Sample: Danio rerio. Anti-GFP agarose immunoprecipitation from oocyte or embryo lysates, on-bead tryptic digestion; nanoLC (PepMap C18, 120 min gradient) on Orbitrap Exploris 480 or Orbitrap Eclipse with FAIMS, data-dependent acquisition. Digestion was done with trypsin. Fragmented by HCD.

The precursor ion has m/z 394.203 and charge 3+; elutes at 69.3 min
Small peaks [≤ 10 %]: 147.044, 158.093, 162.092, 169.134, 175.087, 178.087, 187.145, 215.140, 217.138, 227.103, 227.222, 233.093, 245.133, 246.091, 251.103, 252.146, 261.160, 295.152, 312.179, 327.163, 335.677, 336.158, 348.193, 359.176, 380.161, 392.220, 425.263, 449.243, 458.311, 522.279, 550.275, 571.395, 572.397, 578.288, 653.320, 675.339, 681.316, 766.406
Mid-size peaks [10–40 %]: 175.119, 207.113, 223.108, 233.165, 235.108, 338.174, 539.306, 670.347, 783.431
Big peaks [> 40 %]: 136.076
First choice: YSFLMNLHR
Reliability: 99%
Modifications: none | Monoisotopic mass: 1179.5859 Da | Share of listed intensity explained: 84% | Precursor neutral mass: 1179.587 Da | Order taken from the database: Y1-S2
Peak annotations: 175.119 (y1), 312.179 (y2), 425.263 (y3), 539.306 (y4), 670.347 (y5), 335.677 (y5++), 783.431 (y6), 392.220 (y6++), 251.103 (b2), 158.093 (y1-NH3), 295.152 (y2-NH3), 522.279 (y4-NH3), 653.320 (y5-NH3), 327.163 (y5-NH3++), 766.406 (y6-NH3), 233.093 (b2-H2O), 380.161 (b3-H2O), 223.108 (a2), 207.113 (int SF-CO), 217.138 (int LM-CO), 233.165 (int FL-CO), 235.108 (int SF), 245.133 (int LM), 246.091 (int MN), 261.160 (int FL), 348.193 (int SFL), 359.176 (int LMN), 136.076 (imm Y)